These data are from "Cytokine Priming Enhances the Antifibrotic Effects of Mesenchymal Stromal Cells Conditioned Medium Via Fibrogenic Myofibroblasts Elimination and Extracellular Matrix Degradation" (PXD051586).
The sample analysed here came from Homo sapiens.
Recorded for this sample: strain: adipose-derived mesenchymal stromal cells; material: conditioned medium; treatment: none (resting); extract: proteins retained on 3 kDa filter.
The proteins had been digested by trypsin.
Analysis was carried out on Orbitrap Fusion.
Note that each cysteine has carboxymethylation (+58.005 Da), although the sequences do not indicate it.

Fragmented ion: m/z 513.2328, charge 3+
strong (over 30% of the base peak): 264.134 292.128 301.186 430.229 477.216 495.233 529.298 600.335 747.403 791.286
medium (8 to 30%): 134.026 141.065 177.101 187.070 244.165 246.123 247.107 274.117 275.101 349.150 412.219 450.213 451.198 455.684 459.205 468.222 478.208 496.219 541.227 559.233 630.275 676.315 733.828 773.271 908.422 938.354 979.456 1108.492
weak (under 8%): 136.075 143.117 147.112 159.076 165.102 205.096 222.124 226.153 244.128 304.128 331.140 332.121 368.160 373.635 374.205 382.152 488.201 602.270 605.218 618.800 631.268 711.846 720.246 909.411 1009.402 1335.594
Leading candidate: ADDKEACFAVEGPK
Conf.: 99%
Modified residues: only the fixed ones
Molecular formula: C65H100N16O25S
Precursor error: -0.0 ppm
Cleavages seen: 13 of 13
Protein's organism: Bos taurus
Measured neutral mass: 1536.677 Da
Specificity: one end was not made by the enzyme
Explained peaks:
m/z 147.11: y(1)
m/z 159.08: a(2)
m/z 187.07: b(2)
m/z 226.15: y(2)-H2O
m/z 244.13: internal-DK
m/z 244.17: y(2)
m/z 301.19: y(3)
m/z 374.21: y(7)²⁺
m/z 412.22: y(4)-H2O
m/z 430.23: y(4)
m/z 488.20: internal-DDKE
m/z 529.30: y(5)
m/z 541.23: b(5)-H2O
m/z 559.23: b(5)
m/z 600.34: y(6)
m/z 618.80: y(11)²⁺
m/z 630.28: b(6)
m/z 676.32: y(12)²⁺
m/z 733.83: y(13)²⁺
m/z 747.40: y(7)
m/z 773.27: b(7)-H2O
m/z 791.29: b(7)
m/z 908.42: y(8)
m/z 938.35: b(8)
m/z 979.46: y(9)
m/z 1009.40: b(9)
m/z 1108.49: y(10)